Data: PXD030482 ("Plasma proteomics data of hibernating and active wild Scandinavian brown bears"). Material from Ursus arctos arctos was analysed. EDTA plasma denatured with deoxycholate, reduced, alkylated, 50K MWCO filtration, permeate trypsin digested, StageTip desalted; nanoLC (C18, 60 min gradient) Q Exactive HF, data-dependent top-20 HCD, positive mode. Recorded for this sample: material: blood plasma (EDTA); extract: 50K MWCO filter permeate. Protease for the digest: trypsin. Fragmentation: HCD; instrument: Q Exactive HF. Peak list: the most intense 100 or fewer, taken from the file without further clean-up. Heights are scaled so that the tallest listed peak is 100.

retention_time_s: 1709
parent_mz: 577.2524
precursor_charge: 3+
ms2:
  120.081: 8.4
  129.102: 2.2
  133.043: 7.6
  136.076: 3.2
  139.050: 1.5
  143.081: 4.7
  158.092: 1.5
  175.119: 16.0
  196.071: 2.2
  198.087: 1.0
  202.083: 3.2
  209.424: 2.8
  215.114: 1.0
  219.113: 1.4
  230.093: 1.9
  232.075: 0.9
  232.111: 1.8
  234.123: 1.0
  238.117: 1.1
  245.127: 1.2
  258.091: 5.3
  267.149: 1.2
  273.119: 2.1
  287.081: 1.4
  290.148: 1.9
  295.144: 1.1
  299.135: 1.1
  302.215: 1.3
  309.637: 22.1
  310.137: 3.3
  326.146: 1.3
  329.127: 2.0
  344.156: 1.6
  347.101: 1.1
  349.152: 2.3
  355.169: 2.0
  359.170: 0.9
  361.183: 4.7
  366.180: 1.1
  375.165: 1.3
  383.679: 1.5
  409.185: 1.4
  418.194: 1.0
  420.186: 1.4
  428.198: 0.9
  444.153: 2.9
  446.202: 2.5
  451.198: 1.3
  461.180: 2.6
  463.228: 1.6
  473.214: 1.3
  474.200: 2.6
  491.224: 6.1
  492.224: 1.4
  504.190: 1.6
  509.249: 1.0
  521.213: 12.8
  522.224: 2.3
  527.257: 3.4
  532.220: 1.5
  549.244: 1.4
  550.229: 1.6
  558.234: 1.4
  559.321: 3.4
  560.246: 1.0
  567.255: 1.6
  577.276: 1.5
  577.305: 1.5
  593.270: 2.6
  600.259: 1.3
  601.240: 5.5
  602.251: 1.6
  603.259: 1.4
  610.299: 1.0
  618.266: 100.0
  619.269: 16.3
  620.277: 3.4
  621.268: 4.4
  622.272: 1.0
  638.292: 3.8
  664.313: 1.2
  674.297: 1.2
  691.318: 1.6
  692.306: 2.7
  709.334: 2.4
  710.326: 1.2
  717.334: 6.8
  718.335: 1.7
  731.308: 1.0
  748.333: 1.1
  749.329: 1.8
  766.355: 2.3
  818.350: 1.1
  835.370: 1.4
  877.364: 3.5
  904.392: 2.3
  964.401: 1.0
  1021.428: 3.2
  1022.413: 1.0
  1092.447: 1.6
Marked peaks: 175.12: y1 +R, 290.15: y2 +D, 361.18: y3 +A, 521.21: y4 +C[Carbamidomethyl], 618.27: y5 +P, 309.64: y5++, 717.33: y6 +V, 359.17: y6++, 877.36: y7 +C[Carbamidomethyl], 964.40: y8 +S, 1021.43: y9 +G, 1092.45: y10 +A, 143.08: b2 +AA, 344.16: b4 +SN, 491.22: b5 +F, 638.29: b6 +F, 709.33: b7 +A, 766.36: b8 +G, 158.09: y1-NH3, 273.12: y2-NH3, 504.19: y4-NH3, 600.26: y5-H2O, 601.24: y5-NH3, 326.15: b4-H2O, 473.21: b5-H2O, 474.20: b5-NH3, 621.27: b6-NH3, 691.32: b7-H2O, 692.31: b7-NH3, 749.33: b8-NH3, 835.37: b9-H2O, 463.23: a5, 610.30: a6, 202.08: int SN, 219.11: int FA, 230.09: int PC[Carbamidomethyl]-CO, 232.08: int C[Carbamidomethyl]A, 258.09: int PC[Carbamidomethyl], 267.15: int FF-CO, 295.14: int FF, 329.13: int PC[Carbamidomethyl]A, 347.10: int C[Carbamidomethyl]AD, 349.15: int SNF, 366.18: int FFA, 409.19: int NFF, 420.19: int ASNF, 428.20: int VPC[Carbamidomethyl]A, 444.15: int PC[Carbamidomethyl]AD, 120.08: imm(F), 133.04: imm(C(cam)), 310.14: y5++ M+1, 492.22: b5 M+1, 619.27: y5 M+1, 620.28: y5 M+2, 622.27: b6-NH3 M+1, 718.34: y6 M+1
Interpretation: AASNFFAGSC[Carbamidomethyl]VPC[Carbamidomethyl]ADR
Conf.: 99%
Calculated monoisotopic mass: 1728.7348 Da
Mass error: +0.3 ppm
Intensity explained: 80%
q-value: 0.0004
Order taken from the database: S3-N4